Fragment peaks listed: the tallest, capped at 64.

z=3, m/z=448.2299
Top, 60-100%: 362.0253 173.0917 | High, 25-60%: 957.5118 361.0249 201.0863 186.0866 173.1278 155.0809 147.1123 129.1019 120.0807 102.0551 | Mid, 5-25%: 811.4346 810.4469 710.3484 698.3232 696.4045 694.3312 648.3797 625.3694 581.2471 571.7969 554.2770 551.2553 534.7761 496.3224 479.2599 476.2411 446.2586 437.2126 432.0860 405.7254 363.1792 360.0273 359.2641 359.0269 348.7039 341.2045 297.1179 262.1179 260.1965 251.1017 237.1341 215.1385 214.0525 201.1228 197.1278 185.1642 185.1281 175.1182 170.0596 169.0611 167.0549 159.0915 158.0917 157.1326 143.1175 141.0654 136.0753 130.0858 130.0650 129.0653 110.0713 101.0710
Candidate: AEGQFNAEHVLK [firm]
Formula: C59H91N17O19
Precursor mass error: +0.1 ppm
Backbone bonds with an ion: 9 of 11
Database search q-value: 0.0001
Measured neutral mass: 1341.668 Da
What each peak is: 101.0710 -> Q immonium | 102.0551 -> E immonium | 110.0713 -> H immonium | 120.0807 -> F immonium | 129.1019 -> y1-H2O | 130.0858 -> y1-NH3 | 147.1123 -> y1 | 173.0917 -> a2 | 201.0863 -> b2 | 260.1965 -> y2 | 348.7039 -> y6^2 | 359.2641 -> y3 | 405.7254 -> y7^2 | 437.2126 -> internal AEHV | 479.2599 -> y8^2 | 496.3224 -> y4 | 534.7761 -> y9-NH3^2 | 571.7969 -> y10^2 | 625.3694 -> y5 | 696.4045 -> y6 | 810.4469 -> y7 | 957.5118 -> y8

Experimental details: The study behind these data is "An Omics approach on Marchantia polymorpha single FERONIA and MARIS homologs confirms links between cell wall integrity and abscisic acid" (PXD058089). The biological source of the sample is Marchantia polymorpha. Enzyme used for proteolysis: trypsin. Spectra from Q Exactive Plus, fragmentation method HCD.